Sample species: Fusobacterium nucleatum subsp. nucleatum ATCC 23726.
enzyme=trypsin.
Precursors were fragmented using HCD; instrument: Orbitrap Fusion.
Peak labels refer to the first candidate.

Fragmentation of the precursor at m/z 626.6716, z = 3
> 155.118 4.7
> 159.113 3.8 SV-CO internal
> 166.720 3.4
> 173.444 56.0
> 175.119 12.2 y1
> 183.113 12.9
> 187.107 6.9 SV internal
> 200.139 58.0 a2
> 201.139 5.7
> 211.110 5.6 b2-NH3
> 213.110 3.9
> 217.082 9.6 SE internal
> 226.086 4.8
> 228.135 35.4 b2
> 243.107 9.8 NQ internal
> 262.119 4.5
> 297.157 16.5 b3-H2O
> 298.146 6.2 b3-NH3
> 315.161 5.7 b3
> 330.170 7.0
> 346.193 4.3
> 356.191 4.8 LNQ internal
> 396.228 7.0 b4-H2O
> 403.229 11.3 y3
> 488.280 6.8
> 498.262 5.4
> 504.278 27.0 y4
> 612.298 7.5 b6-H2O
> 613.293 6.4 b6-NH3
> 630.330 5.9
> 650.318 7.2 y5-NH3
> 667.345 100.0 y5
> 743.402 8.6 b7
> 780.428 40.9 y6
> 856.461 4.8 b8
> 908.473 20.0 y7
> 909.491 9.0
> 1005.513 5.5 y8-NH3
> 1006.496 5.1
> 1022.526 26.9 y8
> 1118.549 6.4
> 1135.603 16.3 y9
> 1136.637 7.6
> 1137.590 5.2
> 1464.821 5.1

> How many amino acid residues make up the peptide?
The peptide is 16 residues long.

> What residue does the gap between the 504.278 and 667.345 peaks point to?
Gap of 163.067 observed, consistent with residue mass 163.063 for tyrosine (Y).

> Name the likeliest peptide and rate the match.
NLSVSEILNQIYTVER
Chance of being right: 99%

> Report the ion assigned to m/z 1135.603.
The ion at m/z 1135.603 is y9, corresponding to the last 9 residues (LNQIYTVER), charge 1+.

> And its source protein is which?
Probable dual-specificity RNA methyltransferase RlmN (rlmN, Q8RFZ9), residues 138 to 153.

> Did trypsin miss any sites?
None present.